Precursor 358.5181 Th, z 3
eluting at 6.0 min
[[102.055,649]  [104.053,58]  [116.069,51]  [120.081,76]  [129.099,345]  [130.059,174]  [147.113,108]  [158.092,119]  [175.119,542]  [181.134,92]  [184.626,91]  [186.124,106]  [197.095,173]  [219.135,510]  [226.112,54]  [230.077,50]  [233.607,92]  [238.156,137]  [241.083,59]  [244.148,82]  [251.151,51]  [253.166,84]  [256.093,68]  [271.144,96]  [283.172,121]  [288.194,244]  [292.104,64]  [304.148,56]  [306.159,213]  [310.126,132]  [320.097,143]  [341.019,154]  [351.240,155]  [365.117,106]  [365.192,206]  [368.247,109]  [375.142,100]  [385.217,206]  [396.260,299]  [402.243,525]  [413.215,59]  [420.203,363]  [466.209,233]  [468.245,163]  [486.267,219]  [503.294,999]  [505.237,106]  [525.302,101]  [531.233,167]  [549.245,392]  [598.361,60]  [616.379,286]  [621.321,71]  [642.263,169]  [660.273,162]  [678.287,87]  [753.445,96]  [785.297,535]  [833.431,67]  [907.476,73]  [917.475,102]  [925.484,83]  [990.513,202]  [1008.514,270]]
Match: KGPLEENMR
ID confidence: secure
Formula: C44H76N14O15S | Calculated monoisotopic mass: 1072.5335 Da | Error: -1.0 ppm | Explained intensity: 28% | Residues whose order the peaks leave open: K1-G2, P3-L4
Annotated peaks:
| m/z | ion |
|---|---|
| 102.055 | imm. E |
| 175.119 | y(1) |
| 549.245 | y(4) |
| 420.203 | y(3) |
| 396.260 | b(4) |
| 306.159 | y(2) |
| 531.233 | y(4)-H2O |
| 660.273 | y(5)-H2O |
| 158.092 | y(1)-NH3 |
| 186.124 | b(2) |
| 525.302 | b(5) |
| 678.287 | y(5) |
| 104.053 | imm. M |
Looks chimeric with: M(ox)GDHLTNLR, charge 3, m/z 358.18; its peaks: y(3) 402.243, y(4) 503.294, y(5) 616.379, y(8) 925.484

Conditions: The protease here was trypsin.